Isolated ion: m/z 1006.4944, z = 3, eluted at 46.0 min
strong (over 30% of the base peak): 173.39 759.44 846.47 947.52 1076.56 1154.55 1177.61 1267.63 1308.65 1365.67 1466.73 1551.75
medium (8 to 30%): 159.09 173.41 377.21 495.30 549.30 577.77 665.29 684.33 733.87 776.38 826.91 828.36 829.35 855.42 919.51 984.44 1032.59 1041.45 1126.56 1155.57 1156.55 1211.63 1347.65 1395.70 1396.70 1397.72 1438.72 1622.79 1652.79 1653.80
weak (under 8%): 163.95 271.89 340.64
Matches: {"SYREEYGVGLLQAWGMTETSPIATTTR": "very high, 99%"}
Mods: none
From protein: Long-chain-fatty-acid--CoA ligase (FEAC_00250, A0A0D8FY06)
Position in protein: 303-329
Order not shown by the fragments: S1-E5, G7-V8, G9-L10, P21-I22, A23-T24, T25-R27
Marked peaks:
m/z 159.09: imm. W
m/z 377.21: y3+
m/z 549.30: y5+
m/z 665.29: b5+
m/z 733.87: b13++
m/z 759.44: y7+
m/z 776.38: y14++
m/z 826.91: b14++
m/z 828.36: b6+
m/z 846.47: y8+
m/z 855.42: b15++
m/z 947.52: y9+
m/z 984.44: b8+
m/z 1076.56: y10+
m/z 1126.56: a10+
m/z 1154.55: b10+
m/z 1177.61: y11+
m/z 1267.63: b11+
m/z 1308.65: y12+
m/z 1347.65: y13-H2O+
m/z 1365.67: y13+
m/z 1395.70: b12+
m/z 1396.70: b12+ 13C
m/z 1466.73: b13+
m/z 1551.75: y14+
m/z 1622.79: y15+

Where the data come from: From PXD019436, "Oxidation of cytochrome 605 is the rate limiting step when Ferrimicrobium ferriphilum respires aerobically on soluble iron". The analysed material came from Ferrimicrobium acidiphilum DSM 19497. Sample conditions: run type: fraction series; strain: DSM 19497; material: cells; fraction: basic reverse phase fraction 02. For digestion, trypsin was used. Mass spectrometer: Orbitrap Fusion. Fragmentation method: HCD.